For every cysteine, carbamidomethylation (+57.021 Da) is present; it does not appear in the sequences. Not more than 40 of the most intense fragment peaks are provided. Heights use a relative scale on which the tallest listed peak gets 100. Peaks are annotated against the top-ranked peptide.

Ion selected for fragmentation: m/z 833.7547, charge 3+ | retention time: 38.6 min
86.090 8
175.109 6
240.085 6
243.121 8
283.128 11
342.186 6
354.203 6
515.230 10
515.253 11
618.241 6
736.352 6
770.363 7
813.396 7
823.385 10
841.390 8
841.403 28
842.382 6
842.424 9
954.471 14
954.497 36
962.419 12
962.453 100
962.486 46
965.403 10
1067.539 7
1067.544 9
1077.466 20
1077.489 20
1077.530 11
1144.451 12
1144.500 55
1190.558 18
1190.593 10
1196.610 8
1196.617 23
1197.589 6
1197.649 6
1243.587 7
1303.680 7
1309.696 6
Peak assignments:
515.253 b5+
770.363 b8+
823.385 b9-H2O+
841.403 b9+
954.497 b10+
962.453 y8+
1077.489 y9+
1190.593 y10+
1196.617 b12+
1303.680 y11+
1309.696 b13+
Sequences that fit:
- SVRGDPASALLEILDPEQNTAFR 0.90
Calculated monoisotopic mass: 2498.2765 Da
Error: -13.7 ppm
Bonds covered: 8 of 22
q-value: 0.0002
Source protein: Lon protease (lon, P55995)
Protein's organism: Helicobacter pylori
Residues whose order the peaks leave open: S1-D5, P6-S8, L11-E12, P16-R23

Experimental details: Recorded for this sample: organism: Helicobacter pylori. The peptides come from proteins digested with trypsin.